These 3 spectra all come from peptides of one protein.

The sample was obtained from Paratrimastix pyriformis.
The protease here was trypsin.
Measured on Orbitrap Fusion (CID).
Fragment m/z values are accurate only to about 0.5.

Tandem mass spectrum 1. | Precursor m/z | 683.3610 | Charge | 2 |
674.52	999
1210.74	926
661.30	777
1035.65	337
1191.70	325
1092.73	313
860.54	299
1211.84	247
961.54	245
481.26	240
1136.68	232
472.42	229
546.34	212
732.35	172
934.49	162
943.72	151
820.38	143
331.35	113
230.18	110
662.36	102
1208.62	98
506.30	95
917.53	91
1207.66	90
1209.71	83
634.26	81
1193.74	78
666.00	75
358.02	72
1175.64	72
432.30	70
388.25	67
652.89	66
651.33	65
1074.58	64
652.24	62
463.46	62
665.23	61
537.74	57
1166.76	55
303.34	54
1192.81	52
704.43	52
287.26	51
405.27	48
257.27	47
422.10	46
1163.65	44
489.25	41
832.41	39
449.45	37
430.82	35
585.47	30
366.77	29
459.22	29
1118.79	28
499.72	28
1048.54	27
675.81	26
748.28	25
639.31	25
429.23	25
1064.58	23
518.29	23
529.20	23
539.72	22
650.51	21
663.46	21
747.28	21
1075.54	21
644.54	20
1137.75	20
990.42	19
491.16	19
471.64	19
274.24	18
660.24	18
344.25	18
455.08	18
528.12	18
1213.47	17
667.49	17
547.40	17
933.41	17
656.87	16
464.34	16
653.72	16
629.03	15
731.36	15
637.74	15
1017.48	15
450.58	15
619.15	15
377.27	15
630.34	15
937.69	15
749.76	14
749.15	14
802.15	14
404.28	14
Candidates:
#1 [TMT6plex]-TTNWQTMVR, 0.99
Peaks accounted for: 257.27: y2-NH3+, 303.34: a1+, 331.35: b1+, 388.25: y3-NH3+, 405.27: y3+, 432.30: b2+, 489.25: y4-NH3+, 506.30: y4+, 529.20: b3-NH3+, 546.34: b3+, 547.40: b3+ isotope, 634.26: y5+, 674.52: prec-H2O++, 704.43: a4+, 732.35: b4+, 820.38: y6+, 860.54: b5+, 917.53: y7-NH3+, 934.49: y7+, 943.72: b6-H2O+, 961.54: b6+, 1035.65: y8+, 1064.58: a7+, 1074.58: b7-H2O+, 1092.73: b7+, 1163.65: a8+, 1191.70: b8+, 1192.81: b8+ isotope

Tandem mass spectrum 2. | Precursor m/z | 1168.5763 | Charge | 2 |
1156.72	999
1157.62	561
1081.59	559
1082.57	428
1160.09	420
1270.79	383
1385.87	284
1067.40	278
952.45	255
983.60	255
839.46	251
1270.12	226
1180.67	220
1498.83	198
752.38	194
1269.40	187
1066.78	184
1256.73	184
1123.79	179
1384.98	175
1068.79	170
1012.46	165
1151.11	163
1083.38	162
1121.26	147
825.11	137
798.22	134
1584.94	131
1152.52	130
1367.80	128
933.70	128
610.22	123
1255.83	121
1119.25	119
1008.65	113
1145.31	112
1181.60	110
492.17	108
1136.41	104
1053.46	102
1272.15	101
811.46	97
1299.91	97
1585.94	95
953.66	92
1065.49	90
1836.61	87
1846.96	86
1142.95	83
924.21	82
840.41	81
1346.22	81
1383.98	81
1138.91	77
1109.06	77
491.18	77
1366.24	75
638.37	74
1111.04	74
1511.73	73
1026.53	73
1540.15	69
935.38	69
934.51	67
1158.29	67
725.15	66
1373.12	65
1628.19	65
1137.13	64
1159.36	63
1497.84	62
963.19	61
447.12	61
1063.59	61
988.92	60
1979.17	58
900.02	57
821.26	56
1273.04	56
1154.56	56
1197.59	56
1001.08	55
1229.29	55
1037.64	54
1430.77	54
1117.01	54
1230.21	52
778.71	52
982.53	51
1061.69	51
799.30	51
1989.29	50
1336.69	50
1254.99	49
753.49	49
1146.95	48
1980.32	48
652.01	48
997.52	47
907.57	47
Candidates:
#1 [TMT6plex]-TC[Carbamidomethyl]FNSIEVPAYSSYEALR, 0.99
Peaks accounted for: 491.18: b2+, 638.37: b3+, 752.38: b4+, 753.49: b4+ isotope, 811.46: a5+, 839.46: b5+, 840.41: b5+ isotope, 935.38: b6-NH3+, 952.45: b6+, 1063.59: b7-H2O+, 1081.59: b7+, 1082.57: b7+ isotope, 1156.72: y10+, 1157.62: y10+ isotope, 1180.67: b8+, 1181.60: b8+ isotope, 1255.83: y11+, 1367.80: y12-NH3+, 1497.84: y13+, 1511.73: b11+, 1584.94: y14+, 1585.94: y14+ isotope

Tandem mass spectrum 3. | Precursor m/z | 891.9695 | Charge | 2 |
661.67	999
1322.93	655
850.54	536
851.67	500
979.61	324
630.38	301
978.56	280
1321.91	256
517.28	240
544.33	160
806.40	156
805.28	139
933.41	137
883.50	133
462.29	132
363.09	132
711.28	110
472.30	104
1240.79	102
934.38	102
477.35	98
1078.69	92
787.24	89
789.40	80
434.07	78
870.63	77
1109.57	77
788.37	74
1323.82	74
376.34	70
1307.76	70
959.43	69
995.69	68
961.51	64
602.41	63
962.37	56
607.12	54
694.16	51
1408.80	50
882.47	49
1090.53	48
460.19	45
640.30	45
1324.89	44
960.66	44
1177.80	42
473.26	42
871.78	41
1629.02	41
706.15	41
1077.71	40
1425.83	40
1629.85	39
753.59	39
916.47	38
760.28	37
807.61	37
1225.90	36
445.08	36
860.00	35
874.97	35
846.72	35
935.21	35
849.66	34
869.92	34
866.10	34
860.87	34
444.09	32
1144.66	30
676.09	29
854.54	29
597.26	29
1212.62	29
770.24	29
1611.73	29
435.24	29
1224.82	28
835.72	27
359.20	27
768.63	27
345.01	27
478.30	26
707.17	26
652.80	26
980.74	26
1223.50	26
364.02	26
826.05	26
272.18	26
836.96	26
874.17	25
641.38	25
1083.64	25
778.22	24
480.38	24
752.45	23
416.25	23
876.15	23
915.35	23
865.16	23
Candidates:
#1 SC[Carbamidomethyl]DVPFVQPLYTK[TMT6plex], 0.99
Peaks accounted for: 345.01: b3-H2O+, 363.09: b3+, 364.02: b3+ isotope, 376.34: y1+, 444.09: b4-H2O+, 462.29: b4+, 477.35: y2+, 478.30: y2+ isotope, 640.30: y3+, 661.67: y9++, 711.28: y10++, 753.59: y4+, 787.24: b7-H2O+, 805.28: b7+, 850.54: y5+, 915.35: b8-H2O+, 916.47: b8-NH3+, 933.41: b8+, 934.38: b8+ isotope, 978.56: y6+, 1077.71: y7+, 1224.82: y8+, 1321.91: y9+

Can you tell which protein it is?
E3 ubiquitin-protein ligase HERC2 (PAPYR_6903, A0ABQ8UH86).